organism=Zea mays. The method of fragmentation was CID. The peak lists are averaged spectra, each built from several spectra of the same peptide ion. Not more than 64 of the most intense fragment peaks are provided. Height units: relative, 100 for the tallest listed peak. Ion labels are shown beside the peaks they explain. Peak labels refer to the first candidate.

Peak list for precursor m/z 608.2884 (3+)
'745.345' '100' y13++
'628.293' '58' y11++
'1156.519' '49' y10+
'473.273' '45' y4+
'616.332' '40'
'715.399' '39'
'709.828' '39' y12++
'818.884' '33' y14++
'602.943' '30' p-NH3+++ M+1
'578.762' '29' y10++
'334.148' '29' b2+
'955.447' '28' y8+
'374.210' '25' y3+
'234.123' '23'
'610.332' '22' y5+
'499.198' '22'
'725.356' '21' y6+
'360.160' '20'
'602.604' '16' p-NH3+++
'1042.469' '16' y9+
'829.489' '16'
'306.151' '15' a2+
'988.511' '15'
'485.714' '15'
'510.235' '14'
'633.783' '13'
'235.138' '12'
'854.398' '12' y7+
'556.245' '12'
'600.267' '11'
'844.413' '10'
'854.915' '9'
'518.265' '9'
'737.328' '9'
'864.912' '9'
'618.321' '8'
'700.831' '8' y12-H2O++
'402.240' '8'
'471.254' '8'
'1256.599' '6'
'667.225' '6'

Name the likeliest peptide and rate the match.
#1 WFAYVNSTEDHVQAR | 99%

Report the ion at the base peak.
m/z 745.345 corresponds to y13++, i.e. the last 13 residues (AYVNSTEDHVQAR), charge 2+.

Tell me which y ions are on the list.
y3, y4, y5, y6, y7, y8, y9, y10, y11, y12, y13 and y14.